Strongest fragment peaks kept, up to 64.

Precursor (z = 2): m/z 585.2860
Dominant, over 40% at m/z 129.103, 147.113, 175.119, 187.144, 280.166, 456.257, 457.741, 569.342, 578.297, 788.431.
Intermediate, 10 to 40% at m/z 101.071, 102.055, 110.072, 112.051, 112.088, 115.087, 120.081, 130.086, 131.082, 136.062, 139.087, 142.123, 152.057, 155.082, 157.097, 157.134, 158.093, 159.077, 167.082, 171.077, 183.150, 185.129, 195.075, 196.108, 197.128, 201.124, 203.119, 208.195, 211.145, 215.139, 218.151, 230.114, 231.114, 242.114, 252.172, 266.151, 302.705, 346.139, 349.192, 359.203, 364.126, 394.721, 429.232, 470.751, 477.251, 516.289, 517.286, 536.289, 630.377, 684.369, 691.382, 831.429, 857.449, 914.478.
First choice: ITS(+79.97)PLTQMAK (confidence 99%)
Formula: C47H85N12O18PS
Explained intensity: 32%
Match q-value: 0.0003
Order not fixed by the main ion series: I1-T2
Interpreted peaks:
m/z 101.071: Q immonium
m/z 129.103: y1-H2O
m/z 130.086: y1-NH3
m/z 147.113: y1
m/z 187.144: a2
m/z 197.128: b2-H2O
m/z 201.124: y2-NH3
m/z 215.139: b2
m/z 218.151: y2
m/z 349.192: y3
m/z 364.126: b3-H2O
m/z 394.721: y7++
m/z 429.232: y8-H3PO4++
m/z 477.251: y4
m/z 578.297: y5
m/z 691.382: y6
m/z 788.431: y7
m/z 857.449: y8-H3PO4

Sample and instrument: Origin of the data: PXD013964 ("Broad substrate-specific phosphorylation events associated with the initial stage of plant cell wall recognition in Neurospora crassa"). Sample origin: Neurospora crassa. enzyme=trypsin. Analysis was carried out on Q Exactive.